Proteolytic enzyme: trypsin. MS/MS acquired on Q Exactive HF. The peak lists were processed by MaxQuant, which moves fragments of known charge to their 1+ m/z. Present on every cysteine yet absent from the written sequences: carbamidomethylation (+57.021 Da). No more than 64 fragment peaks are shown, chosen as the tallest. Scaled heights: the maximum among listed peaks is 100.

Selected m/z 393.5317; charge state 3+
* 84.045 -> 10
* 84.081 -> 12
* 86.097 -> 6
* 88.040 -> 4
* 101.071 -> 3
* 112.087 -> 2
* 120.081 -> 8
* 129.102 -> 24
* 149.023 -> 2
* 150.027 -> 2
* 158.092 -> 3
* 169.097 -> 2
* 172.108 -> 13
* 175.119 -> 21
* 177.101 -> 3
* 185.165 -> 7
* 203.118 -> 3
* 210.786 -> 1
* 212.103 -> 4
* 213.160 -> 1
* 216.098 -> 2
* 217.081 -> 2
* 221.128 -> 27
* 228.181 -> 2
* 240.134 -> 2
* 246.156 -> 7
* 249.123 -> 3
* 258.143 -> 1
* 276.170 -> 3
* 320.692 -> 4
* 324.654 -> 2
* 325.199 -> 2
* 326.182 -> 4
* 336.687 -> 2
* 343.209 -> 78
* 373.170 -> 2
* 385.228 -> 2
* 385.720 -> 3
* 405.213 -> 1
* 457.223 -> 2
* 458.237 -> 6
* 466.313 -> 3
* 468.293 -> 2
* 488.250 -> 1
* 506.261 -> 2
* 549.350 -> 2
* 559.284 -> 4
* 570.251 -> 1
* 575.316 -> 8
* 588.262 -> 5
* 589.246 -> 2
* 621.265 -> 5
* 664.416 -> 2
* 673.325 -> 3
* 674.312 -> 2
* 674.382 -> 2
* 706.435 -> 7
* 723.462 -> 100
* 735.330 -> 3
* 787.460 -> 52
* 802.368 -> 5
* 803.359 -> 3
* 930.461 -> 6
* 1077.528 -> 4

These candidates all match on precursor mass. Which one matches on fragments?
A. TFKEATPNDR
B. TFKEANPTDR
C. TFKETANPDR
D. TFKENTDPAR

Answer: D, TFKENTDPAR.

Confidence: 0.99
Assignments: 175.119 is y1; 246.156 is y2; 343.209 is y3; 172.108 is y3 2+; 458.237 is y4; 559.284 is y5; 673.325 is y6; 802.368 is y7; 930.461 is y8; 1077.528 is y9; 249.123 is b2; 506.261 is b4; 158.092 is y1-NH3; 325.199 is y3-H2O; 326.182 is y3-NH3; 457.223 is y8-NH3 2+; 488.250 is b4-H2O; 221.128 is a2; 405.213 is int. FKE; 84.045 is E-H2O immonium; 84.081 is K-NH3 immonium; 88.040 is D immonium; 112.087 is R-NH3 immonium; 120.081 is F immonium; 803.359 is y7 M+1